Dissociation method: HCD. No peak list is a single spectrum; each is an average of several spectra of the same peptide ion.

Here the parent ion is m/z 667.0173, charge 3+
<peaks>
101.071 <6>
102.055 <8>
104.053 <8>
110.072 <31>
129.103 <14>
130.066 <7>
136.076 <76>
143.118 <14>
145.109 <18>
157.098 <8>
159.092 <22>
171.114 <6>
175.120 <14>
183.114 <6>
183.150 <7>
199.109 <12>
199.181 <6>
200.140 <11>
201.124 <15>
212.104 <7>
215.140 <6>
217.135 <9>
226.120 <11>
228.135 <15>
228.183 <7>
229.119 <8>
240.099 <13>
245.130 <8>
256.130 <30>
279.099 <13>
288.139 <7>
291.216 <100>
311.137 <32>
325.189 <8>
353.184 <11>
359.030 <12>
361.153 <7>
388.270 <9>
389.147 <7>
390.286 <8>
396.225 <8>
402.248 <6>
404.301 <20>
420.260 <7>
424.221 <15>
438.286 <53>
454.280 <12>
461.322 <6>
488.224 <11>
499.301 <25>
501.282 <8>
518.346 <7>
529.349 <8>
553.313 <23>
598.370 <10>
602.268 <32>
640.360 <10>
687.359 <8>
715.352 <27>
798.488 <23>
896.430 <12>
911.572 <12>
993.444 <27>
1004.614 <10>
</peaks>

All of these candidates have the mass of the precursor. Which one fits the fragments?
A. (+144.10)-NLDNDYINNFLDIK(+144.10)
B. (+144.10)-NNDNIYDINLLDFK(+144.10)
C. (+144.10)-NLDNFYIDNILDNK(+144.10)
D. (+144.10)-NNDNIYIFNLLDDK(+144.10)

(+144.10)-NNDNIYDINLLDFK(+144.10), option B.

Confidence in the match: very high
Peaks accounted for: 136.076 = Y immonium, 145.109 = whole tag, 291.216 = y1, 325.189 = y4-NH3++, 438.286 = y2, 488.224 = b3, 553.313 = y3, 602.268 = b4, 687.359 = a5, 715.352 = b5, 993.444 = b7